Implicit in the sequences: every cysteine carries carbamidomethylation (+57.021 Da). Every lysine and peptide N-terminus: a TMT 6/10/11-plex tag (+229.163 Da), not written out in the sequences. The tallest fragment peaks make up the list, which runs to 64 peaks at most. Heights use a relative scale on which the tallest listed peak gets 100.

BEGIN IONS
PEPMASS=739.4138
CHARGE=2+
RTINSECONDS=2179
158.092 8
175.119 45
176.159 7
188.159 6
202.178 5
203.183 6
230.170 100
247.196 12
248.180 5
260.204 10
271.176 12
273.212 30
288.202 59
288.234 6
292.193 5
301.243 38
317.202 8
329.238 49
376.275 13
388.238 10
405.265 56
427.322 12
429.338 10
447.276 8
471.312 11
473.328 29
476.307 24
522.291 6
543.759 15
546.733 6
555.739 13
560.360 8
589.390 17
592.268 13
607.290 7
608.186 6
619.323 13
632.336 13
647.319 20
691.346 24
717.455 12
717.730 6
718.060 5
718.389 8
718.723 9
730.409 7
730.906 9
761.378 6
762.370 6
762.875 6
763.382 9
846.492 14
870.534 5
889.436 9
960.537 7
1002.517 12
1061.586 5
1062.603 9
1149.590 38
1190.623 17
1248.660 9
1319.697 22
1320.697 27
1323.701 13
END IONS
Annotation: 175.119 (y1+ +R), 288.202 (y2+ +L), 632.336 (y5+ +NTE), 761.378 (y6+ +E), 889.436 (y7+ +Q), 1002.517 (y8+ +L), 1149.590 (y9+ +F), 329.238 (b1+ +V), 476.307 (b2+ +F), 589.390 (b3+ +L), 717.455 (b4+ +Q), 846.492 (b5+ +E), 960.537 (b6+ +N), 1061.586 (b7+ +T), 1190.623 (b8+ +E), 158.092 (y1-NH3+), 271.176 (y2-NH3+), 301.243 (a1+), 730.409 (precursor-H2O++), 730.906 (precursor-NH3++), 230.170 (whole tag)
Putative peptide: VFLQENTELR
Posterior probability: 0.99
PTMs: only the fixed ones
Monoisotopic mass: 1476.8139 Da
Precursor error: -0.6 ppm
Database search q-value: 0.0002
From protein: Protein RecA (recA, A0ABX6NL52)
Residues: 314-323
Taxon: Oceanidesulfovibrio marinus
Measured neutral mass: 1476.813 Da

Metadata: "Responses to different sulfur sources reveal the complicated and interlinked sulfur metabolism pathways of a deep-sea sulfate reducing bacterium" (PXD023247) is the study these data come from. The biological material was derived from Oceanidesulfovibrio marinus. Sample details: run type: fraction series; strain: CS1; material: cells. Proteolysis: trypsin. The fragmentation method was HCD, and the measurements were made on Q Exactive Plus.